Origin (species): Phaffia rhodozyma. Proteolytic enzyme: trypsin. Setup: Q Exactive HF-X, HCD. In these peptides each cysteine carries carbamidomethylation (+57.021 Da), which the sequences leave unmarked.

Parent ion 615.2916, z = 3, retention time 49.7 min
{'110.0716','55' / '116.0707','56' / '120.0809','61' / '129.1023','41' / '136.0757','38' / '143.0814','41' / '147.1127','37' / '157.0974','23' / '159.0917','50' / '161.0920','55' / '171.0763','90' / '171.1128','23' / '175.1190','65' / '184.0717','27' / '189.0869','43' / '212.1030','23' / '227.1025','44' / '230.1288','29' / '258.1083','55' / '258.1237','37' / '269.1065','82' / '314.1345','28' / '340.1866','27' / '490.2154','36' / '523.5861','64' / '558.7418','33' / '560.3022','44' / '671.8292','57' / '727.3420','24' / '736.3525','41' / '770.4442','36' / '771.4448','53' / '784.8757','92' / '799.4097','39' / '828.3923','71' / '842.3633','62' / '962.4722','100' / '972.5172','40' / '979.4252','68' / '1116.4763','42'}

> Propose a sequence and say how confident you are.
STSPEILHHCVNYMR (confidence 99%)

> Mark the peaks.
y1	175.1190
y6	842.3633
y7	979.4252
y7(2+)	490.2154
y8	1116.4763
y8(2+)	558.7418
y10(2+)	671.8292
y11(2+)	736.3525
y12(2+)	784.8757
y12(3+)	523.5861
y13(2+)	828.3923
b2	189.0869
y11-H2O(2+)	727.3420
b2-H2O	171.0763
b3-H2O	258.1083
a2	161.0920
int. PE	227.1025
int. SPE	314.1345
int. PEI	340.1866
imm(H)	110.0716
imm(Y)	136.0757